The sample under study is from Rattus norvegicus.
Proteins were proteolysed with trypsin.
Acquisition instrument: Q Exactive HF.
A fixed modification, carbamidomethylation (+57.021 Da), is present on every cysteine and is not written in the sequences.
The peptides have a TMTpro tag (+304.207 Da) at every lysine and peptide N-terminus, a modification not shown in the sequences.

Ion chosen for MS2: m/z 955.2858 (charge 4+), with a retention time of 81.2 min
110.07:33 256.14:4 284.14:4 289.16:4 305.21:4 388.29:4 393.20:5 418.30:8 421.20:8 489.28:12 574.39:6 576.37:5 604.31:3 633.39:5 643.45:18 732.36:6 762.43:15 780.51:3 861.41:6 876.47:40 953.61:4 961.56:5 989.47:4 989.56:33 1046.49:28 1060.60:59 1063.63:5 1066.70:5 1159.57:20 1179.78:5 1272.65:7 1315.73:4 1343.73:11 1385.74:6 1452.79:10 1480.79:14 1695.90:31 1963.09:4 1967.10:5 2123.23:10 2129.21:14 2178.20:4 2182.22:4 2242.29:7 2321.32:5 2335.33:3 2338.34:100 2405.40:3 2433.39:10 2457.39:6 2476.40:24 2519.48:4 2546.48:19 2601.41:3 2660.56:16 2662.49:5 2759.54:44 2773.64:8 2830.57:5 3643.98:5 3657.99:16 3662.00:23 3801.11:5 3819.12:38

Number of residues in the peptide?
31 residues long.

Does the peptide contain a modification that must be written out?
No, nothing to report.

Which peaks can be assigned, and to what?
289.16: y3+; 489.28: y5+; 604.31: y6+; 732.36: y7+; 861.41: y8+; 989.47: y9+; 1046.49: y10+; 1159.57: y11+; 1272.65: y12+; 1385.74: y13+; 1695.90: y17+; 2338.34: y20+; 418.30: b1+; 576.37: b3+; 633.39: b4+; 762.43: b5+; 876.47: b6+; 989.56: b7+; 1060.60: b8+; 1343.73: b10+; 1480.79: b11+; 2123.23: b14+; 2433.39: b18+; 2546.48: b19+; 3643.98: b30+; 2321.32: y20-NH3+; 2457.39: y21-H2O+; 961.56: a7+; 1315.73: a10+; 1452.79: a11+; 2405.40: a18+; 256.14: PW-CO internal; 284.14: PW internal; 421.20: PWH internal; 643.45: PIK internal; 780.51: HPIK internal; 1063.63: PWHPIK internal; 110.07: immonium H; 305.21: tag ion

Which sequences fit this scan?
LGTGENLAPWHPIKPGGVLILGQEQDTVGGR
Confidence: 0.99

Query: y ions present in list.
y3, y5, y6, y7, y8, y9, y10, y11, y12, y13, y17 and y20.

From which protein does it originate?
Neuronal pentraxin-2 (Nptx2, P97738), residues 333 to 363.